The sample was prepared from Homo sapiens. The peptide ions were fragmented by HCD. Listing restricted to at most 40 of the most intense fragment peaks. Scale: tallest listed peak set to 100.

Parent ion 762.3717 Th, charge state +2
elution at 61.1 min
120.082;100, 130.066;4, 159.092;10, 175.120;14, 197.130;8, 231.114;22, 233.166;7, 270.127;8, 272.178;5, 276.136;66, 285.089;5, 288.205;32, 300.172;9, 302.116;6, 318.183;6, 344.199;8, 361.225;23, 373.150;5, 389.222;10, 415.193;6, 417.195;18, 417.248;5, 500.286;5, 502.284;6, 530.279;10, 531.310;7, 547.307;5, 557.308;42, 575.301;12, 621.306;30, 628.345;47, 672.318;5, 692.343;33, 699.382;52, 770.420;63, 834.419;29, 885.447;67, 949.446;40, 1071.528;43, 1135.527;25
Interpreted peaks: {"175.12": "y1", "288.21": "y2", "417.25": "y3", "621.31": "y5", "692.34": "y6", "834.42": "y8", "949.45": "y9", "1135.53": "y10", "276.14": "b3", "389.22": "b4", "575.30": "b5", "500.29": "y4-CH4SO", "557.31": "y5-CH4SO", "628.35": "y6-CH4SO", "699.38": "y7-CH4SO", "770.42": "y8-CH4SO", "885.45": "y9-CH4SO", "1071.53": "y10-CH4SO", "672.32": "b6-H2O", "361.23": "a4", "547.31": "a5", "272.18": "int(LW-CO)", "300.17": "int(LW)", "302.12": "int(WD)", "318.18": "int(GFL)", "373.15": "int(WDA)", "120.08": "immonium F", "159.09": "immonium W"}
Best candidate: AGFLWDAAAGM[+15.9949]ELR, 99%
Mods: oxidation on M11
Chemical formula: C68H102N18O20S
Precursor mass error: +3.3 ppm
Cleavages seen: 9 of 13
Organism: Homo sapiens
Precursor neutral mass: 1522.729 Da
Residues whose order the peaks leave open: A1-F3, G10-M11